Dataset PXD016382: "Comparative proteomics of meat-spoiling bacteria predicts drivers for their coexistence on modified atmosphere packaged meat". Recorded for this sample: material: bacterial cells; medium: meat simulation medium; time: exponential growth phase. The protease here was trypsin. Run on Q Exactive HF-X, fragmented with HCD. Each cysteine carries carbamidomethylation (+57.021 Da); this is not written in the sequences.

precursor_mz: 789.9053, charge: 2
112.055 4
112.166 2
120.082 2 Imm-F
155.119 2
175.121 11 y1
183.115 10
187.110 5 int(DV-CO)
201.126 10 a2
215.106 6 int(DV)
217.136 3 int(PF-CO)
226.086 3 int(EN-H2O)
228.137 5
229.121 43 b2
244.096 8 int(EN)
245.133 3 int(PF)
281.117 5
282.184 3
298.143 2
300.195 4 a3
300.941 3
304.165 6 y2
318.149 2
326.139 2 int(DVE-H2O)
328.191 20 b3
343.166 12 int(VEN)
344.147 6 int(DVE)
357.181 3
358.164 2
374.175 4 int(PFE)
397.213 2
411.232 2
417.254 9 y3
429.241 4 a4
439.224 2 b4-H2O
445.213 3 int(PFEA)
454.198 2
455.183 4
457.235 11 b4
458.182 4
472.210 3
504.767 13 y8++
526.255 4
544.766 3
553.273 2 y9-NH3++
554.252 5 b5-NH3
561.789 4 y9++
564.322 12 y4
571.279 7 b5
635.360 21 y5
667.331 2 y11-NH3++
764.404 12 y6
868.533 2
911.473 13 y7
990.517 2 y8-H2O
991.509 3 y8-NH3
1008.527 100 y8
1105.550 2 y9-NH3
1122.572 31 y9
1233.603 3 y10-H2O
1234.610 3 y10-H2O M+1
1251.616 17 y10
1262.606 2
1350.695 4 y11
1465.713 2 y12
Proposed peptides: {"LDVENPFEAFLER": 0.99}
Mods: none
Share of listed intensity explained: 86%
Cleavages seen: 12 of 12
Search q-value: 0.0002